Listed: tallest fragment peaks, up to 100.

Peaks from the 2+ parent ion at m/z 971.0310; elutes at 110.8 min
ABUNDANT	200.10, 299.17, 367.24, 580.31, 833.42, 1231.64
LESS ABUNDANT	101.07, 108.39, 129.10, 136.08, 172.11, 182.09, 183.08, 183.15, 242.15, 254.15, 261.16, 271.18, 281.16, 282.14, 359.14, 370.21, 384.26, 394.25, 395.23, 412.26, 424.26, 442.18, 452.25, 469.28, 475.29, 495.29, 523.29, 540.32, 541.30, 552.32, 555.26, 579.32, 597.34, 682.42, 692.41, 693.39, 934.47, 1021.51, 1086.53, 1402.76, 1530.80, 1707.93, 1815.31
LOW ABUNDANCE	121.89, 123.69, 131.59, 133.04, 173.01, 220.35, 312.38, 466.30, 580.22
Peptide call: QAVLGAGLPISTPC[Carbamidomethyl]TTINK
Conf.: 99%
Other possibilities: none found
PTMs: carbamidomethylation on C14
Elemental formula: C84H145N23O27S
Precursor error: +3.8 ppm
Share of listed intensity explained: 76%
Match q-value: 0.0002
Organism: Homo sapiens
Observed mass: 1940.047 Da
Residues the ladder does not order: Q1-A2, P9-I10, P13-T15, T16-I17, N18-K19
Assignments:
y(2)	261.16
y(4)	475.29
y(7)	833.42
y(8)	934.47
y(9)	1021.51
y(11)	1231.64
b(2)	200.10
b(3)	299.17
b(4)	412.26
b(5)	469.28
b(6)	540.32
b(7)	597.34
y(1)-H2O	129.10
b(2)-H2O	182.09
b(2)-NH3	183.08
b(3)-H2O	281.16
b(3)-NH3	282.14
b(4)-H2O	394.25
b(4)-NH3	395.23
b(5)-NH3	452.25
b(6)-NH3	523.29
b(7)-H2O	579.32
b(7)-NH3	580.31
b(8)-H2O	692.41
b(8)-NH3	693.39
a(1)	101.07
a(2)	172.11
a(3)	271.18
a(4)	384.26
int. LGA	242.15
int. TPC[Carbamidomethyl]	359.14
imm C(cam)	133.04

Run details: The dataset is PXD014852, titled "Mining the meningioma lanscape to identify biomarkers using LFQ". Organism of origin: Homo sapiens. Conditions of this sample: material: brain tumor tissue; clinical group: meningioma. The protease here was trypsin. Spectra were acquired by HCD fragmentation; the instrument was Q Exactive.